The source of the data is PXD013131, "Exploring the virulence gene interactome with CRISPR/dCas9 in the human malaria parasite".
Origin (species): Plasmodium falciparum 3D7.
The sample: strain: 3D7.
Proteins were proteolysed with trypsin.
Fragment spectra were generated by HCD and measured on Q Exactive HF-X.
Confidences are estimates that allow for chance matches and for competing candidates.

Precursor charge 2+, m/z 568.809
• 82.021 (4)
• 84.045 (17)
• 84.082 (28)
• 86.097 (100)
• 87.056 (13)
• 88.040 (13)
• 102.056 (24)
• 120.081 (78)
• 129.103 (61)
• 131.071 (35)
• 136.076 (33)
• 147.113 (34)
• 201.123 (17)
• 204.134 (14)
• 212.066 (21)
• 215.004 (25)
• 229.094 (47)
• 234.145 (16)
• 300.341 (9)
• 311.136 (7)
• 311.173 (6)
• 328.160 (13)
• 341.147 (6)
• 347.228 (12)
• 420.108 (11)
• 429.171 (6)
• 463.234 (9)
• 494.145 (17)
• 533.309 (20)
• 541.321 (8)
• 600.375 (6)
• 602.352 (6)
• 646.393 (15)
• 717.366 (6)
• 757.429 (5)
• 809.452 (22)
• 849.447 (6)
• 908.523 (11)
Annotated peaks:
- 147.113: y1 +K
- 234.145: y2 +S
- 347.228: y3 +L
- 533.309: y4 +W
- 646.393: y5 +I
- 809.452: y6 +Y
- 908.523: y7 +V
- 229.094: b2 +NN
- 328.160: b3 +V
- 129.103: y1-H2O
- 212.066: b2-NH3
- 311.136: b3-NH3
- 87.056: a1
- 201.123: LS internal
- 463.234: YIW internal
- 84.082: immonium K-NH3
- 86.097: immonium L/I
- 136.076: immonium Y
Sequences that fit:
1) NNVYIWLSK, probability 99%
Chemical formula: C54H81N13O14 | Monoisotopic mass: 1135.6026 Da | Intensity explained: 61% | Cleavages seen: 7 of 8 | From protein: Pre-mRNA-splicing factor SYF1, putative (PF3D7_1235900, A0A144A2S8) | Location: 575-583 | Neutral mass: 1135.603 Da